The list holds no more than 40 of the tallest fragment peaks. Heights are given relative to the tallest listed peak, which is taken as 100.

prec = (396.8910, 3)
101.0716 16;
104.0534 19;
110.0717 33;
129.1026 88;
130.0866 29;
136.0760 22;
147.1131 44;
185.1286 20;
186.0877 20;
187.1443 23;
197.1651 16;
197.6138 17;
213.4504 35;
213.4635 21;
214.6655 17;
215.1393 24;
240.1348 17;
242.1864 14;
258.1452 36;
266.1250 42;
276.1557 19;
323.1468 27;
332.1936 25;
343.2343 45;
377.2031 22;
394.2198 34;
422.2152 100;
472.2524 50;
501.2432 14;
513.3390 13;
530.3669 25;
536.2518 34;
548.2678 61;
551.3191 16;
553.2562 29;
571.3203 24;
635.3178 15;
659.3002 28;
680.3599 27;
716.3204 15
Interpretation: KITIGQGNTEK
Conf.: 99%
Theoretical neutral mass: 1187.6510 Da
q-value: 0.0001
From protein: Monofunctional C1-tetrahydrofolate synthase, mitochondrial (MTHFD1L, Q6UB35)
Position in protein: 586-596
Species: Homo sapiens
Precursor neutral mass: 1187.651 Da
Fragment assignments: 101.0716 -> imm. Q | 129.1026 -> y1-H2O | 130.0866 -> y1-NH3 | 147.1131 -> y1 | 242.1864 -> b2 | 258.1452 -> y2-H2O | 266.1250 -> y5-NH3++ | 276.1557 -> y2 | 343.2343 -> b3 | 377.2031 -> y3 | 513.3390 -> b5 | 548.2678 -> y5 | 659.3002 -> y6-NH3 | 716.3204 -> y7-NH3

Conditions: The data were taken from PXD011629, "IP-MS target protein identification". Recorded for this sample: material: SDS-PAGE gel band of immunoprecipitate; treatment: immunoprecipitation with monoclonal antibody; extract: antibody pull-down, in-gel digest. Digestion was done with trypsin. The peptide ions were fragmented by HCD.